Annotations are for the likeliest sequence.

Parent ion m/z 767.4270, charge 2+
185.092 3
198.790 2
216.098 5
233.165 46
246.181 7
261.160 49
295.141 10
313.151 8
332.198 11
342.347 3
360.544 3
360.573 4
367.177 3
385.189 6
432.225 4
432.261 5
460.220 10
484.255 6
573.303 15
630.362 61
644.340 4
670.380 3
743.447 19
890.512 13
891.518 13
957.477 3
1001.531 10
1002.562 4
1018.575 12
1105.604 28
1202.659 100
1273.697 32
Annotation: 185.092 [int PS]; 216.098 [int SQ]; 233.165 [a2]; 246.181 [y2]; 261.160 [b2]; 295.141 [int PSQ-H2O]; 313.151 [int PSQ]; 332.198 [b3]; 367.177 [int PTW-H2O]; 385.189 [int PTW]; 432.261 [y3]; 460.220 [int PSQF]; 484.255 [int PTWV]; 573.303 [int PSQFL]; 630.362 [y5]; 644.340 [b6]; 743.447 [y6]; 890.512 [y7]; 891.518 [y7 iso1]; 1018.575 [y8]; 1105.604 [y9]; 1202.659 [y10]; 1273.697 [y11]
Candidate: IFAPSQFLPTWVK
Estimated confidence: low, 50%
Lower-ranked matches: LFAPSQFLPTWVK - low, 50%
The I/L forms fit the peaks equally well.

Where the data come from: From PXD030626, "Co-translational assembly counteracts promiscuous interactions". The sample analysed here came from Saccharomyces cerevisiae. The proteins had been digested by trypsin. Spectrometer: Orbitrap Fusion Lumos. Fragments with a clear isotope pattern were recalculated as singly charged ions.